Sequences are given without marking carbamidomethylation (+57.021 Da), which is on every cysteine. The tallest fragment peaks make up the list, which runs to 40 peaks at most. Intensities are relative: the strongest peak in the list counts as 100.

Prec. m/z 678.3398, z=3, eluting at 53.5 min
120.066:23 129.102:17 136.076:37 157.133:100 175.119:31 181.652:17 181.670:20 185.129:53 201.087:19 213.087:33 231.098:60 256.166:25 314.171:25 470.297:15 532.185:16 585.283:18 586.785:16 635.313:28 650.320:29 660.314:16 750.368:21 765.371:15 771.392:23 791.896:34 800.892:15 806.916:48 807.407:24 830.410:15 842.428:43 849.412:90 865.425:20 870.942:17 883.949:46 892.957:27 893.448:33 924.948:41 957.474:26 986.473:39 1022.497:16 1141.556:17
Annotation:
120.066  y1
1141.556  y12
924.948  y19²⁺
185.129  b2
256.166  b3
771.392  b16²⁺
806.916  b17²⁺
842.428  b18²⁺
892.957  b19²⁺
957.474  b20²⁺
231.098  y2-H2O
650.320  b13-NH3²⁺
883.949  b19-H2O²⁺
157.133  a2
201.087  int AE
314.171  int LAE
Call: ALAELEAGHGNRPPAGAATET (confidence 90%)
Mods: none
Formula: C85H137N27O31
Calculated monoisotopic mass: 2031.9974 Da
Backbone bonds with an ion: 8 of 20
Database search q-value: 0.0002
From protein: Transcriptional regulator BlaI (blaI, P9WMJ5)
Position in protein: 118-138
Species: Mycobacterium tuberculosis
Observed mass: 2031.998 Da
Stretches of unproven order: A1-L2, E4-H9, G10-G16

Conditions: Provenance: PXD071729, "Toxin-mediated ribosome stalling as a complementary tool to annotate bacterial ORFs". The sample is from Mycobacterium tuberculosis H37Rv. Digestion was done with trypsin. Spectra were acquired on Orbitrap Eclipse.